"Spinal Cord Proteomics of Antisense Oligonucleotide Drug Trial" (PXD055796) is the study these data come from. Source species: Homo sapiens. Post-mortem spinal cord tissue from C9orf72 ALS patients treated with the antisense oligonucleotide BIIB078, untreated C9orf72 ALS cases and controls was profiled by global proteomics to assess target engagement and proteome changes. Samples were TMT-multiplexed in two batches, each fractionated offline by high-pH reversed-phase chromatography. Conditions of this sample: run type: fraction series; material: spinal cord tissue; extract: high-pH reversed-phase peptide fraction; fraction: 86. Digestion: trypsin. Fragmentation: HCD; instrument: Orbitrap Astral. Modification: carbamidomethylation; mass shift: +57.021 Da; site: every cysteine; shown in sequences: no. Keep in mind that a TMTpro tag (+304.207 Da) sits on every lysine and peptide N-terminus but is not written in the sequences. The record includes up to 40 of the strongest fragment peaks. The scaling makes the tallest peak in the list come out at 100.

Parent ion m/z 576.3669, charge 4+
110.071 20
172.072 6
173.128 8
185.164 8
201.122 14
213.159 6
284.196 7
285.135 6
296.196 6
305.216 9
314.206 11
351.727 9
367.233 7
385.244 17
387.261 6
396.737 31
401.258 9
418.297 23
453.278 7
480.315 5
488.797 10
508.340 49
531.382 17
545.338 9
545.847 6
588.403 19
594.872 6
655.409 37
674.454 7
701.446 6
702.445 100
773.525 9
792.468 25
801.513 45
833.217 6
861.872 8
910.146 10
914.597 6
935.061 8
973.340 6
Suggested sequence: LLGNVLVTVLAIHFGK (high)
Theoretical neutral mass: 2301.4434 Da
Precursor error: -2.1 ppm
Explained intensity: 84%
Stretches of unproven order: V7-T8, G15-K16
Peak assignments: 110.071 immonium H | 172.072 int GN | 173.128 int VT-CO | 185.164 int VL-CO | 201.122 int VT | 213.159 int VL | 284.196 int VLA | 285.135 int HF | 296.196 int LVT-H2O | 305.216 whole tag | 314.206 int LVT | 385.244 int TVLA | 396.737 y4++ | 418.297 b1+ | 453.278 y5++ | 488.797 y6++ | 508.340 y2+ | 531.382 b2+ | 545.338 y7++ | 588.403 b3+ | 594.872 y8++ | 655.409 y3+ | 674.454 a4+ | 702.445 b4+ | 792.468 y4+ | 801.513 b5+ | 914.597 b6+